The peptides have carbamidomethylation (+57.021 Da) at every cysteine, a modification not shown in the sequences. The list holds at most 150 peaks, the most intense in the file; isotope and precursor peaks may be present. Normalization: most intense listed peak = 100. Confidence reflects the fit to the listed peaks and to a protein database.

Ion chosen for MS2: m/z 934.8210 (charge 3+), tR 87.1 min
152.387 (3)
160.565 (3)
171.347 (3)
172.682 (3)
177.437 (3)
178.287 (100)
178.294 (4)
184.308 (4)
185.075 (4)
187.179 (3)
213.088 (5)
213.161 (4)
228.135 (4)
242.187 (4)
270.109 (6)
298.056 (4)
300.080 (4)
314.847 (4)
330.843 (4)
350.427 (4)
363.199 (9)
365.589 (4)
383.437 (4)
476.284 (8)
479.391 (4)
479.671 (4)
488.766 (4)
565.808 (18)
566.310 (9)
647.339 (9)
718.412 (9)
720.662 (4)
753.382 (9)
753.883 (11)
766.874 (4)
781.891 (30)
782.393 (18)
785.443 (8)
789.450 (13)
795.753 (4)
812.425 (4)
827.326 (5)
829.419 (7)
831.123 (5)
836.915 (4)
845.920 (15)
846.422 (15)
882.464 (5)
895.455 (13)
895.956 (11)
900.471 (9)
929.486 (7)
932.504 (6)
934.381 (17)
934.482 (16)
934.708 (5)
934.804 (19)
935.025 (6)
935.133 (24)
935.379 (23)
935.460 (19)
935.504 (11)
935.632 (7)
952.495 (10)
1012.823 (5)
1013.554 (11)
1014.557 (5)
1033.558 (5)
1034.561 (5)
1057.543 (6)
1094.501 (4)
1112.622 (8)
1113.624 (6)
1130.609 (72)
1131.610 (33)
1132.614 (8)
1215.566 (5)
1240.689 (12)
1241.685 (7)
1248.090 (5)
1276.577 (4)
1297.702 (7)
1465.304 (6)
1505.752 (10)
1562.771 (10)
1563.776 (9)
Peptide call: TTLDQLLDIVQGPDYPTE[Methyl]AEIITSR
Match probability: 0.90
Other contenders: -
PTMs: methylation on E18
Formula: C123H200N30O44
Monoisotopic mass: 2801.4335 Da
Error: +2.7 ppm
Taxon: Escherichia coli
Measured neutral mass: 2801.441 Da
Explained peaks:
ion	m/z
int. PD	213.088
int. IV	213.161
int. VQ	228.135
int. GPD	270.109
y3	363.199
y4	476.284
y10 2+	565.808
y10 2+ iso1	566.310
y11 2+	647.339
y6	718.412
y13 2+	753.382
y13 2+ iso1	753.883
y14 2+	781.891
y14 2+ iso1	782.393
b7	785.443
y7	789.450
y15-H2O 2+	836.915
y15 2+	845.920
y15 2+ iso1	846.422
b8-H2O	882.464
y16 2+	895.455
y16 2+ iso1	895.956
b8	900.471
y8	932.504
b9	1013.554
b9 iso1	1014.557
y9	1033.558
y9 iso1	1034.561
y19-NH3 2+	1057.543
b10	1112.622
b10 iso1	1113.624
y10	1130.609
y10 iso1	1131.610
y10 iso2	1132.614
b11	1240.689
b11 iso1	1241.685
b12	1297.702
y13	1505.752
y14	1562.771
y14 iso1	1563.776

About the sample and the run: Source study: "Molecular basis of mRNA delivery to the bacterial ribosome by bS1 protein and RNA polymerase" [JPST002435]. Organism(s): Escherichia coli. Whole-cell cross-linking of E. coli, RpoB pull-down, digestion, peptide size-exclusion chromatography fractionation; LC-MS/MS on Orbitrap Fusion Lumos. Experimental condition: fraction: peptide SEC fraction 6. Digest: trypsin. The instrument was Orbitrap Fusion Lumos, and the fragmentation method was HCD.